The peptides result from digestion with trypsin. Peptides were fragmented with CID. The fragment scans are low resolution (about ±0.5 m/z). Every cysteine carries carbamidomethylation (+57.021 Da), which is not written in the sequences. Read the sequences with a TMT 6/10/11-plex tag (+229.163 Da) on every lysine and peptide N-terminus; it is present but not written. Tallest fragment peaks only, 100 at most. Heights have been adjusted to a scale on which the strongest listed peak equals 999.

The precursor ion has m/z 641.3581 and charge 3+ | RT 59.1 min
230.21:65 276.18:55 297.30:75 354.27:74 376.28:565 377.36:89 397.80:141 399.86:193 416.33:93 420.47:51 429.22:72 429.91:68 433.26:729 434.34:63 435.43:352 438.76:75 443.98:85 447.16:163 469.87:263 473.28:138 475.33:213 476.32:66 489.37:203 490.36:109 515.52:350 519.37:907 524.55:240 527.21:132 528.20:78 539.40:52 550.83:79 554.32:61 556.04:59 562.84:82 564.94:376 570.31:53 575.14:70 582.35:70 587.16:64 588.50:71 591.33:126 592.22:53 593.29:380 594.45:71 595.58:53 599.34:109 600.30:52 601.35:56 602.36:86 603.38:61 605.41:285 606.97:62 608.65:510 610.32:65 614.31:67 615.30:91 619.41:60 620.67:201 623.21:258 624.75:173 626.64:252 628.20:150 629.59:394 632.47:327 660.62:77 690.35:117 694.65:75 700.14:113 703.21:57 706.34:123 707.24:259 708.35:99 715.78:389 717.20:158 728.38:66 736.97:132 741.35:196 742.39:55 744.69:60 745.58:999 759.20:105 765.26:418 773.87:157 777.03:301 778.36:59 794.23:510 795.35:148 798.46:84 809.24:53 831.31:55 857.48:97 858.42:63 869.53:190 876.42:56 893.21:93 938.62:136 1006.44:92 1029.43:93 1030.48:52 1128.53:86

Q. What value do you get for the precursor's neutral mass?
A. 1921.052 Da, found by subtracting 1.00728 from the m/z and multiplying the difference by 3.

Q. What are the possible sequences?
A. ALTLLGACVSNCGK [0.99]

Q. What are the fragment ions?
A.
* 376.28 = y1
* 433.26 = y2
* 593.29 = y3
* 707.24 = y4
* 794.23 = y5
* 397.80 = y5++
* 447.16 = y6++
* 527.21 = y7++
* 562.84 = y8++
* 591.33 = y9++
* 628.20 = b4
* 741.35 = b5
* 798.46 = b6
* 869.53 = b7
* 435.43 = b7++
* 1029.43 = b8
* 515.52 = b8++
* 1128.53 = b9
* 564.94 = b9++
* 608.65 = b10++
* 745.58 = b12++
* 773.87 = b13++
* 416.33 = y2-NH3
* 690.35 = y4-NH3
* 876.42 = y6-NH3
* 610.32 = b4-H2O
* 599.34 = b10-H2O++
* 377.36 = y1 M+1
* 434.34 = y2 M+1
* 594.45 = y3 M+1
* 708.35 = y4 M+1
* 742.39 = b5 M+1
* 795.35 = y5 M+1
* 1030.48 = b8 M+1

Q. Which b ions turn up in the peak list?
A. b4, b5, b6, b7, b8, b9, b10, b12 and b13.

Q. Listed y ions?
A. y1, y2, y3, y4, y5, y6, y7, y8 and y9.